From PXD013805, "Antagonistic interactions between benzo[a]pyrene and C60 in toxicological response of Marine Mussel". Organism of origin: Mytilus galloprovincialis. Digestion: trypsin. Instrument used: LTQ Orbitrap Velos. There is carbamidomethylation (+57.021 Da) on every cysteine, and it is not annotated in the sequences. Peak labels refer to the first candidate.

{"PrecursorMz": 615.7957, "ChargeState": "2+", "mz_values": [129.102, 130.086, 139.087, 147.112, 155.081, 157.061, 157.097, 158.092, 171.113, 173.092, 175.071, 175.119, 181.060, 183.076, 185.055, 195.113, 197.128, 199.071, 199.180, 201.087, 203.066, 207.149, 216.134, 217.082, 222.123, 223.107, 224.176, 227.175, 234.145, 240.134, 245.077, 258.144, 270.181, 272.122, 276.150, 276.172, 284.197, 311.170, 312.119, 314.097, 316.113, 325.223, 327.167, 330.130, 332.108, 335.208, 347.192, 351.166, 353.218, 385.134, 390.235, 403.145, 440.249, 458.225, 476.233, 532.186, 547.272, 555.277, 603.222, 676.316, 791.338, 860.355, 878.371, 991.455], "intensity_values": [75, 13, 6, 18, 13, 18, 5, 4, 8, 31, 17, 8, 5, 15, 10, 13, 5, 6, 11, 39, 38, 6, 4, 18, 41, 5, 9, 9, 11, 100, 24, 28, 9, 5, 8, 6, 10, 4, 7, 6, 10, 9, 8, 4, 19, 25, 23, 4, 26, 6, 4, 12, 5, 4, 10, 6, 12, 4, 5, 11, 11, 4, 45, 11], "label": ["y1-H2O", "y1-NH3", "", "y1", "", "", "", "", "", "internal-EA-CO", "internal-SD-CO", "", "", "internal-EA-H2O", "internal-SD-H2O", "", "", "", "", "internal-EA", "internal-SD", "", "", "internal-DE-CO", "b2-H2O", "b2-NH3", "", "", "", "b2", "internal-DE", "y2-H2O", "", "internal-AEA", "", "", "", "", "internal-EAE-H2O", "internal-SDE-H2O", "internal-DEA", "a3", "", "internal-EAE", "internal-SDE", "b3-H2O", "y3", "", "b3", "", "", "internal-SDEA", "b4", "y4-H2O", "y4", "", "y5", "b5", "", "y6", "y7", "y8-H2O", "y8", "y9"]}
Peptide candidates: {"(-17.03)-QKISDEAEAEK": "99%"}
Mods: cyclisation to pyroglutamate on the N-terminus; Molecular formula: C51H83N13O22; Calculated monoisotopic mass: 1229.5776 Da; Precursor error: -0.6 ppm; Explained intensity: 78%; Backbone bonds with an ion: 8 of 10; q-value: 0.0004; Precursor neutral mass: 1229.577 Da; Stretches of unproven order: Q1-K2, A9-E10